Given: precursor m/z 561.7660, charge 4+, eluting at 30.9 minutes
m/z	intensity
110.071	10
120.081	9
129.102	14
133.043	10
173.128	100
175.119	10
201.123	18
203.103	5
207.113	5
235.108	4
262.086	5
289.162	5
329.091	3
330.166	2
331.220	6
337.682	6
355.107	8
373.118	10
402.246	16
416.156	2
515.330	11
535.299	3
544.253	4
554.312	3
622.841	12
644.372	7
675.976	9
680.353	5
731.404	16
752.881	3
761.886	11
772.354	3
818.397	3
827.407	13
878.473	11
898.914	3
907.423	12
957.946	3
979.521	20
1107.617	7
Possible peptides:
#1 SLETC(+57.02)MYDHKTFSEILNR | 99%
Mods: carbamidomethylation on C5
Elemental formula: C96H150N26O32S2
Calculated mass: 2243.0351 Da
Precursor mass error: -0.1 ppm
Share of listed intensity explained: 84%
Bonds covered: 16 of 17
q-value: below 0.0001
From protein: Cytoplasmic dynein 1 heavy chain 1 (DYNC1H1, Q14204)
Observed mass: 2243.035 Da
Stretches of unproven order: S1-L2
Ion assignments:
175.119: y(1)+ +R
289.162: y(2)+ +N
402.246: y(3)+ +L
515.330: y(4)+ +I
644.372: y(5)+ +E
731.404: y(6)+ +S
878.473: y(7)+ +F
979.521: y(8)+ +T
1107.617: y(9)+ +K
554.312: y(9)++
622.841: y(10)++ +H
680.353: y(11)++ +D
761.886: y(12)++ +Y
827.407: y(13)++ +M
907.423: y(14)++ +C(+57.02)
957.946: y(15)++ +T
201.123: b(2)+ +SL
330.166: b(3)+ +E
752.881: y(12)-H2O++
818.397: y(13)-H2O++
898.914: y(14)-NH3++
173.128: a(2)+
207.113: FS-CO internal
235.108: FS internal
262.086: TC(+57.02) internal
416.156: YDH internal
544.253: YDHK internal
110.071: H immonium
120.081: F immonium
133.043: C(cam) immonium

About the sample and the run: This sample is of Homo sapiens origin. Digestion was done with trypsin. Fragmentation technique: HCD.